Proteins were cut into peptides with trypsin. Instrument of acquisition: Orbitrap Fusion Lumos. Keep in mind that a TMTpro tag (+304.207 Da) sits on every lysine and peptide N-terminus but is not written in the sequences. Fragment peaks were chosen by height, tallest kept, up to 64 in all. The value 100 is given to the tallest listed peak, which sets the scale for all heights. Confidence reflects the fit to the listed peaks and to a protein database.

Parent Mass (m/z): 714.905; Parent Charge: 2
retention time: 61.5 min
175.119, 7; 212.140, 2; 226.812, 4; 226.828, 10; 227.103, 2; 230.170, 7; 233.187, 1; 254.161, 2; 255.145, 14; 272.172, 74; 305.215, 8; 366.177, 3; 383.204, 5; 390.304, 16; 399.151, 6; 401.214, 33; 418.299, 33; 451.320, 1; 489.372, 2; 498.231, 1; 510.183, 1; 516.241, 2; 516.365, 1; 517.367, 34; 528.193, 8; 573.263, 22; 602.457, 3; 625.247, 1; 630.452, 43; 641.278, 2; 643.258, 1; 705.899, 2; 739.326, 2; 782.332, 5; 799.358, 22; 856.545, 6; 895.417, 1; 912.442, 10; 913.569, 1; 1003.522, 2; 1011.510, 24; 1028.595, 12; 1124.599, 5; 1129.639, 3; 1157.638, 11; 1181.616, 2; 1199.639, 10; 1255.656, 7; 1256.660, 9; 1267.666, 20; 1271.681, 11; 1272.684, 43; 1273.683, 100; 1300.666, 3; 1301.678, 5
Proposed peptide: IVLPEGDEPR
Confidence: high
Modified residues: only the fixed ones
Elemental formula: C57[13C]7H106N14[15N]2O20
Calculated monoisotopic mass: 1427.7945 Da
Intensity explained: 62%
Bonds covered: 8 of 9
Stretches of unproven order: P4-E5
Assignments:
272.17	y2
630.45	b3
517.37	b2
401.21	y3
418.30	b1
1011.51	y9
573.26	y5
799.36	y7
390.30	a1
255.15	y2-NH3
1028.60	b7
1157.64	b8
912.44	y8
305.22	cleaved tag
528.19	internal-PEGDE
175.12	y1
856.55	b5
399.15	internal-PEGD
782.33	y7-NH3
383.20	y3-H2O
1129.64	a8
602.46	a3
705.90	prec-H2O 2+
489.37	a2
254.16	y2-H2O
227.10	internal-PE
516.24	y4
498.23	y4-H2O
895.42	y8-NH3
625.25	internal-PEGDEP
913.57	b6